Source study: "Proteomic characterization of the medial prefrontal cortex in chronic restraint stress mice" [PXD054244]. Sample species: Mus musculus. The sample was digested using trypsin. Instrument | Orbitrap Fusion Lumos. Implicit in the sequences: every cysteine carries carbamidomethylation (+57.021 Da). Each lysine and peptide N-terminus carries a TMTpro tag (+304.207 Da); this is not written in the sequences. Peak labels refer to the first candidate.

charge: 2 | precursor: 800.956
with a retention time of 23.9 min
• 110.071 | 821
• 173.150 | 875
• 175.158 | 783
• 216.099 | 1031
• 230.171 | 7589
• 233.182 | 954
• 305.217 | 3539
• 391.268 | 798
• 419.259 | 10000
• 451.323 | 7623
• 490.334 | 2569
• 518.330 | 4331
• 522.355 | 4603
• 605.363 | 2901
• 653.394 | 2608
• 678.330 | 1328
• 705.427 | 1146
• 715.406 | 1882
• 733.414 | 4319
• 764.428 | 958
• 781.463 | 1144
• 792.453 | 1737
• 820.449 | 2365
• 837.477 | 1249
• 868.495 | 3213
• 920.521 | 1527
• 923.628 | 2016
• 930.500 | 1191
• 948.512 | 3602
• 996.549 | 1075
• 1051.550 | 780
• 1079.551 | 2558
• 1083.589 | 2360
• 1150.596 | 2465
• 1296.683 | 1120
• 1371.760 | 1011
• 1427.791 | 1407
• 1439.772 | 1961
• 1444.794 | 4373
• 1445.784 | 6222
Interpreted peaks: 451.323: y1, 522.355: y2, 653.394: y3, 781.463: y4, 868.495: y5, 996.549: y6, 1083.589: y7, 419.259: b1, 518.330: b2, 605.363: b3, 733.414: b4, 820.449: b5, 948.512: b6, 1079.551: b7, 1150.596: b8, 764.428: y4-NH3, 715.406: b4-H2O, 930.500: b6-H2O, 391.268: a1, 490.334: a2, 705.427: a4, 920.521: a6, 792.453: precursor-NH3^2, 216.099: internal-SQ, 305.217: intact tag
Interpretation: NVSQSQMAK
Confidence: 99%
Other candidates: n/a
Elemental formula: C55[13C]14H119N15[15N]4O21S; Calculated mass: 1599.8900 Da; Matched intensity: 69%; Stretches of unproven order: none